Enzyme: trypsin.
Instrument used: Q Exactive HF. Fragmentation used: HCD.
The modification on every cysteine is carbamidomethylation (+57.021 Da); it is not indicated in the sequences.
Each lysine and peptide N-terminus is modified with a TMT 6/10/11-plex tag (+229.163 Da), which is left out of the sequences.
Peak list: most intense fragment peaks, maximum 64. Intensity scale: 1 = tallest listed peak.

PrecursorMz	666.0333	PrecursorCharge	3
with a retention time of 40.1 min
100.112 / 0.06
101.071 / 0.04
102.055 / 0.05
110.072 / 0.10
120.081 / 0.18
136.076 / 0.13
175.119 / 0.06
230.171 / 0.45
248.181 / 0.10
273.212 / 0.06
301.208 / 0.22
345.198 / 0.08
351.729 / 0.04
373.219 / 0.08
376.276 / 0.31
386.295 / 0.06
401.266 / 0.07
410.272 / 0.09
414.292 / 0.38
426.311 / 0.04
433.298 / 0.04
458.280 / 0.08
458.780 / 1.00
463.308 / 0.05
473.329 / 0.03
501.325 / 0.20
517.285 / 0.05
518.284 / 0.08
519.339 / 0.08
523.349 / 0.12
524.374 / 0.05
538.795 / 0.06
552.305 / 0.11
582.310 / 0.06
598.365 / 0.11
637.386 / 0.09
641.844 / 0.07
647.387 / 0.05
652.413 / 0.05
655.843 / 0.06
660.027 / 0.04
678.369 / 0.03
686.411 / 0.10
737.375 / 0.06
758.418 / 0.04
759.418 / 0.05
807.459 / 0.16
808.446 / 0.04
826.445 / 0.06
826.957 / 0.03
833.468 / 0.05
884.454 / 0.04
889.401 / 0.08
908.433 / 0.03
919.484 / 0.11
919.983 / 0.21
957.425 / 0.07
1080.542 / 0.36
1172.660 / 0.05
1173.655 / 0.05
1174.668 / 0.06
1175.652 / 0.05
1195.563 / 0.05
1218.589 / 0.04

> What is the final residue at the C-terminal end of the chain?
Residue: lysine (K).

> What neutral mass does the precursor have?
In daltons, 1995.078, from (m/z − 1.00728) × 3.

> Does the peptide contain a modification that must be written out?
Yes, the following: deamidation on N4.

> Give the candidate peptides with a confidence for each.
1. DKVN(+0.98)CSFYFK | very strong

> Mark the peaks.
mz,ion
120.08,imm(F)
136.08,imm(Y)
230.17,tag ion
345.20,b1
351.73,b2++
376.28,y1
401.27,b3++
458.78,b4++
523.35,y2
538.80,b5++
582.31,b6++
655.84,b7++
660.03,prec-H2O+++
686.41,y3
737.38,b8++
826.45,y9++
833.47,y4
1080.54,y6
1195.56,y7

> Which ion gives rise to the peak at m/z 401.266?
Ion b3++ is the peak at m/z 401.266: the first 3 residues (DKV), charge 2+.

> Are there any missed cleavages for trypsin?
1 left uncut: after K2.

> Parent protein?
Splicing factor U2AF 26 kDa subunit (U2af1l4, Q7TP17), residues 14 to 23 (not unique: other genes encoding it, 2).